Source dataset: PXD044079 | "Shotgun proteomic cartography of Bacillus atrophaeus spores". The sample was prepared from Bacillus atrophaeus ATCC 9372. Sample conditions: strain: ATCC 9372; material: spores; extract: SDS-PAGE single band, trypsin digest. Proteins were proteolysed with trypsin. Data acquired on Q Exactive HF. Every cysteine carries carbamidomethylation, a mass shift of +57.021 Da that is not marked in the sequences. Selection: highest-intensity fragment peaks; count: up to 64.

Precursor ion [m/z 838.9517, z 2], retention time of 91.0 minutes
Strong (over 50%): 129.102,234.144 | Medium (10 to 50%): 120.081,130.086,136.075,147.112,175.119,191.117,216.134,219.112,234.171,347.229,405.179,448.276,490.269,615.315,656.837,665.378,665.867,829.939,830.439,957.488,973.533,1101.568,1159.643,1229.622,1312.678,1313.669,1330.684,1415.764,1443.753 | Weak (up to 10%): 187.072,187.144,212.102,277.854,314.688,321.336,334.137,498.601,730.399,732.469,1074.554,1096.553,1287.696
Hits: {"AFEGLADRLQQTISK": "99%"}
PTMs: none; Formula: C73H121N21O24; Calculated monoisotopic mass: 1675.8893 Da; Organism: Bacillus atrophaeus; Precursor neutral mass: 1675.889 Da; Order not fixed by the main ion series: A1-F2, A6-Q10
Interpreted peaks: immonium F = 120.081, y1-H2O = 129.102, y1-NH3 = 130.086, y1 = 147.112, internal EG = 187.072, a2 = 191.117, y2-H2O = 216.134, b2 = 219.112, y2 = 234.144, internal FEG = 334.137, y3 = 347.229, b4 = 405.179, y4 = 448.276, b11(2+) = 615.315, b12-H2O(2+) = 656.837, y12(2+) = 665.378, p-H2O(2+) = 829.939, p-NH3(2+) = 830.439, b10 = 1101.568, y10 = 1159.643, b11 = 1229.622, b12-H2O = 1312.678, b12 = 1330.684, a13 = 1415.764, b13 = 1443.753